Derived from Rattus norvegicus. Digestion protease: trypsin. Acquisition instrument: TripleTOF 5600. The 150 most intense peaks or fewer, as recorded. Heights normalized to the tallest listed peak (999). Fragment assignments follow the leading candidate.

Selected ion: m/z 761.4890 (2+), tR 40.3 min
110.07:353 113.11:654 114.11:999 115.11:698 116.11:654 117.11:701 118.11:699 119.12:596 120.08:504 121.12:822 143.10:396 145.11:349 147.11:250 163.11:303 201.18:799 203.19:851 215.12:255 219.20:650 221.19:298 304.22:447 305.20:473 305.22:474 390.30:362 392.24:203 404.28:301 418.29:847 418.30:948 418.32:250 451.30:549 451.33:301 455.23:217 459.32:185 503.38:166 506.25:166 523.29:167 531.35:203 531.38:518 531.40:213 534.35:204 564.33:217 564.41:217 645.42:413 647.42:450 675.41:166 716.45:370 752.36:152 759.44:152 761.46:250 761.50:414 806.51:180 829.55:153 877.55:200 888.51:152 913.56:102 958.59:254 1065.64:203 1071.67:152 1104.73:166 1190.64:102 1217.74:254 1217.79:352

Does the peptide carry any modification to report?
Yes, the peptide carries an iTRAQ 8-plex tag on the N-terminus and an iTRAQ 8-plex tag on K8.

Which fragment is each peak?
564.41 -> y2, 877.55 -> y5, 418.30 -> b1, 531.38 -> b2, 645.42 -> b3, 716.45 -> b4, 829.55 -> b5, 958.59 -> b6, 1071.67 -> b7, 390.30 -> a1, 503.38 -> a2, 761.50 -> precursor++, 113.11 -> reporter, 114.11 -> reporter, 115.11 -> reporter, 116.11 -> reporter, 117.11 -> reporter, 118.11 -> reporter, 119.12 -> reporter

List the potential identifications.
(+304.21)-LINAIELK(+304.21), 99%

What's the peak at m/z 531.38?
It is b2 at m/z 531.38: the first 2 residues (LI), charge 1+.

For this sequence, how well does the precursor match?
Theoretical m/z 761.4948; mass error -7.7 ppm.

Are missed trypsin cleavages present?
The peptide contains none.

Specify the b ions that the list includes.
b1, b2, b3, b4, b5, b6 and b7.